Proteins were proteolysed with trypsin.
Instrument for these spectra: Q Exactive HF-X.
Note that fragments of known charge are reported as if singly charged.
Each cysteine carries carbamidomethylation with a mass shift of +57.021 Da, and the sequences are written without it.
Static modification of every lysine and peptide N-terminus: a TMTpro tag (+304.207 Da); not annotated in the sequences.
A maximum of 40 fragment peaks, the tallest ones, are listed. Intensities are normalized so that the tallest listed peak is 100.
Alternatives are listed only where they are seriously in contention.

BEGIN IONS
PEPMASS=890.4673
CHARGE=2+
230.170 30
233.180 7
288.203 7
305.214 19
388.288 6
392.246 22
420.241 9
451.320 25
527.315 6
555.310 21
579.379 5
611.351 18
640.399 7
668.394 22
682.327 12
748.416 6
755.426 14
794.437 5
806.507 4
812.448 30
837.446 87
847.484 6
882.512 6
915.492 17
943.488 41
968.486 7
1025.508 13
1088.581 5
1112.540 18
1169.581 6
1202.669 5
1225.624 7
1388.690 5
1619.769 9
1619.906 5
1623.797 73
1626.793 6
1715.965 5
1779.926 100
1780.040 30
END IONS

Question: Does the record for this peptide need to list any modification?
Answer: Modifications to report: none.

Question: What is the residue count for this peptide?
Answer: 10 residues in total.

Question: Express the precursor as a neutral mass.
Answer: It is 1778.920 Da, since (m/z − 1.00728) × 2 gives that value.

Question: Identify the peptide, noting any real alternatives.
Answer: SYLSGMPECK
Est. probability: 99%

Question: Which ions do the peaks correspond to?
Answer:
whole tag 305.214
b1 392.246
y1 451.320
a2 527.315
b2 555.310
y2 611.351
a3 640.399
b3 668.394
b4 755.426
b5-H2O 794.437
b5 812.448
y4 837.446
a6 915.492
b6 943.488
y5 968.486
y6 1025.508
y7 1112.540
b8 1169.581
y8 1225.624
y9 1388.690
prec 1779.926

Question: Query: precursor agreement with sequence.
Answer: The error is +0.5 ppm, given a calculated m/z of 890.4669.

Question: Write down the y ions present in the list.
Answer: y1, y2, y4, y5, y6, y7, y8 and y9.